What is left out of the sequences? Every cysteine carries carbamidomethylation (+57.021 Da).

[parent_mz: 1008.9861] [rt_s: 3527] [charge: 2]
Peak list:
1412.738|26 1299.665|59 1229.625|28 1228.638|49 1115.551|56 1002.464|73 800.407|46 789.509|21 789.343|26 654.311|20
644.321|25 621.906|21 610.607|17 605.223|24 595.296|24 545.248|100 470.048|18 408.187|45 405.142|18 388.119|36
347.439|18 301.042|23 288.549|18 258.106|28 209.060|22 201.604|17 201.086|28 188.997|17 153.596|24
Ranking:
  AEQEM[Oxidation]LALLSDGVVHCTK - firm
Mods: oxidation on M5; Precursor error: -3.9 ppm; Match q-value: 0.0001; Order not shown by the fragments: A1-E2, Q3-M5, S10-D11, G12-V13, C16-K18
Annotated peaks: 545.248 y4; 1002.464 y9; 1299.665 y12; 1115.551 y10; 1228.638 y11; 800.407 y7; 408.187 y3; 258.106 EQ internal; 201.086 b2; 1412.738 y13; 789.343 b7; 644.321 y5; 605.223 b5; 654.311 b6-64; 405.142 QEM[Oxidation] internal

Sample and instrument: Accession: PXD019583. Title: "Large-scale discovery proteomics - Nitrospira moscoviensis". Source species: Nitrospira moscoviensis. Protein cleavage by trypsin. Acquisition was done on Q Exactive.